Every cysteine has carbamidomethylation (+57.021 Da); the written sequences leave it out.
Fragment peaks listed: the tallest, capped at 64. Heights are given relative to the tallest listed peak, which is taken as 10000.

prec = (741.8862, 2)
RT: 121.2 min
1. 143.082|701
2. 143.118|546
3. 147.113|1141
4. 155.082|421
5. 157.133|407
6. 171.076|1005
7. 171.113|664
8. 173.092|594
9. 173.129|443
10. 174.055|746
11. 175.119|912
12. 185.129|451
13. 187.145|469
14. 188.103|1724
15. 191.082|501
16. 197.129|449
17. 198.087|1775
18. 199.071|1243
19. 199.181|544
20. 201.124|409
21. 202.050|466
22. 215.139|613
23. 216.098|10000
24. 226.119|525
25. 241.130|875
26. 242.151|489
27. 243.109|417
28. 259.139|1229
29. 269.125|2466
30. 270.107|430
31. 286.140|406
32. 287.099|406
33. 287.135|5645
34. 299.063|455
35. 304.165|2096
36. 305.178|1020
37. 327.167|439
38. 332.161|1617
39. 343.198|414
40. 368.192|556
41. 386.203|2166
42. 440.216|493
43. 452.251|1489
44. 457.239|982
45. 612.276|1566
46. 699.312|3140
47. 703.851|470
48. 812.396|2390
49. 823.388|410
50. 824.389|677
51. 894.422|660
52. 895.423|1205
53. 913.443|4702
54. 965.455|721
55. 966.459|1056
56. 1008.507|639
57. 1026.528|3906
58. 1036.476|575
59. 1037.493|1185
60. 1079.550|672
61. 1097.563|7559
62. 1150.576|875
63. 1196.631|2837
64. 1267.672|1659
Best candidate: NTAVALTLSCFGTK (confident)
PTMs: only the fixed ones
Chemical formula: C64H107N17O21S
Mass error: +2.0 ppm
Explained intensity: 79%
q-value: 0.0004
Source protein: Arginase-1 (Arg1, P07824)
Protein positions: 294-307
Organism: Rattus norvegicus
Precursor neutral mass: 1481.758 Da
Stretches of unproven order: N1-T2, G12-T13
Ions assigned: int. AV-CO 143.118, y1 147.113, int. TA-H2O 155.082, int. AL-CO 157.133, int. AV 171.113, int. TA 173.092, int. LS-CO 173.129, int. AL 185.129, int. LT-CO 187.145, a2 188.103, int. LT-H2O 197.129, b2-H2O 198.087, b2-NH3 199.071, int. LS 201.124, int. LT 215.139, b2 216.098, int. AVA 242.151, a3 259.139, b3-H2O 269.125, b3-NH3 270.107, b3 287.135, y3 305.178, int. TAVA 343.198, b4-H2O 368.192, b4 386.203, b5-NH3 440.216, y4 452.251, b5 457.239, y5 612.276, y6 699.312, y7 812.396, y8-H2O 895.423, y8 913.443, y9-H2O 1008.507, y9 1026.528, y10-H2O 1079.550, y10 1097.563, y11 1196.631, y12 1267.672

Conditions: Material from Rattus norvegicus was analysed. Proteolysis was carried out with trypsin. Note that the data were acquired on Q Exactive with HCD fragmentation.